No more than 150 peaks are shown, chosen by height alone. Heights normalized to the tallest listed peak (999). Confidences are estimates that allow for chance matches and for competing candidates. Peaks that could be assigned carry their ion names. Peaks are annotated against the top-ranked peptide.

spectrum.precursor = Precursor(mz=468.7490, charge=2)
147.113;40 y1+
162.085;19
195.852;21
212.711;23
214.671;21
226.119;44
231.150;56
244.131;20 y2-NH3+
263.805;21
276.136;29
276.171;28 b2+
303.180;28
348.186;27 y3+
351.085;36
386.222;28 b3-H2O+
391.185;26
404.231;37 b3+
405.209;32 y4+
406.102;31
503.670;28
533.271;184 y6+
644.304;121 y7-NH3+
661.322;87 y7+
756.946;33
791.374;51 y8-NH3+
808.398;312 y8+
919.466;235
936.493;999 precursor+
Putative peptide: KFQGAGSNK
Probability correct: 99%
Modified residues: none
Formula: C40H65N13O13
Matched intensity: 75%
Cleavages seen: 6 of 8
Source protein: Interleukin enhancer-binding factor 3 (ILF3, Q12906)
Location: 565-573
Cleavage: one end was not made by the enzyme
Order taken from the database: G4-A5, S7-N8

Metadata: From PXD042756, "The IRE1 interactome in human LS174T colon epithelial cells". Sample species: Homo sapiens. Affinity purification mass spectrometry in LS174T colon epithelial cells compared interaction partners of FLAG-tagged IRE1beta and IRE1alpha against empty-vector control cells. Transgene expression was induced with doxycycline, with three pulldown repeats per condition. Sample details: strain: LS174T; material: colon epithelial cell line. Enzymatic digestion was performed using trypsin. Spectrometer: Q Exactive. Fragments with a clear isotope pattern were recalculated as singly charged ions.